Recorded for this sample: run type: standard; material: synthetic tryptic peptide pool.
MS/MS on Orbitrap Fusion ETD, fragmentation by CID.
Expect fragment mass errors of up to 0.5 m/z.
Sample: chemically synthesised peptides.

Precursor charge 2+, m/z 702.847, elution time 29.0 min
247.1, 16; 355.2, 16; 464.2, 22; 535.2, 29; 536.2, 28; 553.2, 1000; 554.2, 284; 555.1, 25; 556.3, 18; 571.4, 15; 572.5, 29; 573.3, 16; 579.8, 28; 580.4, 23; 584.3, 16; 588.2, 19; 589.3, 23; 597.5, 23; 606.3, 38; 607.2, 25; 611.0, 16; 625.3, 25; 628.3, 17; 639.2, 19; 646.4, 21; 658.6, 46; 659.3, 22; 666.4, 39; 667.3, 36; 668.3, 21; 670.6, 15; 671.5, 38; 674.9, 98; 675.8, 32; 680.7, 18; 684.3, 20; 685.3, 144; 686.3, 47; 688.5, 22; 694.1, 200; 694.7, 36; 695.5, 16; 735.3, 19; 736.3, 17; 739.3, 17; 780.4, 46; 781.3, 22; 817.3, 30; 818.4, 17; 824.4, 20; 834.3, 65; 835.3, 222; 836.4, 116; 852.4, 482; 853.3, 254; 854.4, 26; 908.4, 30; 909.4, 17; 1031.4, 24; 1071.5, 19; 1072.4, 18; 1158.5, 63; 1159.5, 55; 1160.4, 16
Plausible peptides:
* FVSYQNIPTHQA (0.99)
Modifications: none
Explained intensity: 71%
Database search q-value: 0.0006
Precursor neutral mass: 1403.679 Da
Cleavage: one end was not made by the enzyme
Order not fixed by the main ion series: F1-V2, S3-Y4, P8-T9, H10-A12
Ion assignments:
  355.2 y(3)+
  553.2 y(5)+
  666.4 y(6)+
  780.4 y(7)+
  908.4 y(8)+
  1158.5 y(10)+
  579.8 y(10)++
  625.3 b(5)+
  739.3 b(6)+
  852.4 b(7)+
  535.2 y(5)-H2O+
  834.3 b(7)-H2O+
  835.3 b(7)-NH3+
  694.1 prec-H2O++
  554.2 y(5)+ M+1
  781.3 y(7)+ M+1
  836.4 b(7)-NH3+ M+1
  853.3 b(7)+ M+1
  909.4 y(8)+ M+1
  1159.5 y(10)+ M+1